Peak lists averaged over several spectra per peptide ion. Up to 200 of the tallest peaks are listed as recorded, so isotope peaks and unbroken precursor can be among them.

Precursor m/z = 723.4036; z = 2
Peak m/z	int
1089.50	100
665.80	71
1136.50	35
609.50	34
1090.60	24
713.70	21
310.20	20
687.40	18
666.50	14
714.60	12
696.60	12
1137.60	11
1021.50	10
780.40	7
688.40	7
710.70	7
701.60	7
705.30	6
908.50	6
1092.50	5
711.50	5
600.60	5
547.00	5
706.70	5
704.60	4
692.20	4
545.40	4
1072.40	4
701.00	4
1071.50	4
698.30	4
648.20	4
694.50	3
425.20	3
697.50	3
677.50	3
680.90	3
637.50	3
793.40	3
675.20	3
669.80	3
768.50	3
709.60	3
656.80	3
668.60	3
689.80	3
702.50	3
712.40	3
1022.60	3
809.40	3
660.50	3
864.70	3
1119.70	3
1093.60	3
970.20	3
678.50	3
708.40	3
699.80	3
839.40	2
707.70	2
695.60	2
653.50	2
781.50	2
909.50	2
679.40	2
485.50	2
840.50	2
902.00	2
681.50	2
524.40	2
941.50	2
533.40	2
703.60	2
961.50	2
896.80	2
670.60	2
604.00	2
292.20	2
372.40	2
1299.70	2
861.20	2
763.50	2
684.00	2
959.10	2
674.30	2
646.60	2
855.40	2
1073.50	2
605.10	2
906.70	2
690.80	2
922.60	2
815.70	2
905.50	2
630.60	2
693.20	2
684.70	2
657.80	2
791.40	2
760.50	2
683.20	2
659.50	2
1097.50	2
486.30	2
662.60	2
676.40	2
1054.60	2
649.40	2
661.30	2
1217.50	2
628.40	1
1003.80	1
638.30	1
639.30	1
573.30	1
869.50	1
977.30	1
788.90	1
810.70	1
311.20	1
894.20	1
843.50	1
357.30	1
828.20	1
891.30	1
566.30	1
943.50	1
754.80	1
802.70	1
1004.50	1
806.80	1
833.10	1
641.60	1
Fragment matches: 1089.50 y9, 665.80 y11^2+, 1136.50 b10, 609.50 y10^2+, 1090.60 y9 iso1, 310.20 y2, 1137.60 b10 iso1, 1021.50 b9, 1071.50 y9-18, 425.20 y3, 1022.60 b9 iso1, 809.40 b7
Ranked matches:
1. DIKPQNLLVDYK (confidence 0.99)
PTMs: none; Molecular formula: C66H108N16O20; Theoretical neutral mass: 1444.7926 Da; Explained intensity: 46%; Protein: Protein kinase gsk31 (gsk31, Q9URT9); Protein's organism: Schizosaccharomyces pombe; Stretches of unproven order: P4-L7, L8-V9, Y11-K12

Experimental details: Sample from Schizosaccharomyces pombe. The fragments were produced by CID. MS2 resolution: low (0.5 m/z tolerance).